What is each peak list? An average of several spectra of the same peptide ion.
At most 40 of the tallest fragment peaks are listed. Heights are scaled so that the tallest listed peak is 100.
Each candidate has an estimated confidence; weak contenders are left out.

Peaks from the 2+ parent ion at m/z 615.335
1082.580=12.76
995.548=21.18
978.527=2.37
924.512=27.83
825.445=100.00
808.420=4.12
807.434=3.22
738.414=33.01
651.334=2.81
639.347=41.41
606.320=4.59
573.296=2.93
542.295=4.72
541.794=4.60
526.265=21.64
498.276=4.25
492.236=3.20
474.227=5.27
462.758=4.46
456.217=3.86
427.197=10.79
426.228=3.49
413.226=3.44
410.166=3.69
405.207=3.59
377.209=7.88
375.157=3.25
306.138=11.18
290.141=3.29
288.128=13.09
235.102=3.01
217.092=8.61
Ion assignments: 290.141 y2, 427.197 y3, 526.265 y4, 639.347 y5, 738.414 y6, 825.445 y7, 413.226 y7^2, 924.512 y8, 462.758 y8^2, 995.548 y9, 498.276 y9^2, 1082.580 y10, 541.794 y10^2, 235.102 b2, 306.138 b3, 405.207 b4, 492.236 b5, 807.434 y7-H2O, 808.420 y7-NH3, 978.527 y9-NH3, 217.092 b2-H2O, 288.128 b3-H2O, 474.227 b5-H2O, 573.296 b6-H2O, 377.209 a4, 606.320 prec-H2O^2, 542.295 y10^2 13C
Proposed sequence: FSAVSVLVHDR (prob. 99%)
Mods: none
Order not fixed by the main ion series: D10-R11

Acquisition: The sample analysed here came from Zea mays. Acquired with CID fragmentation.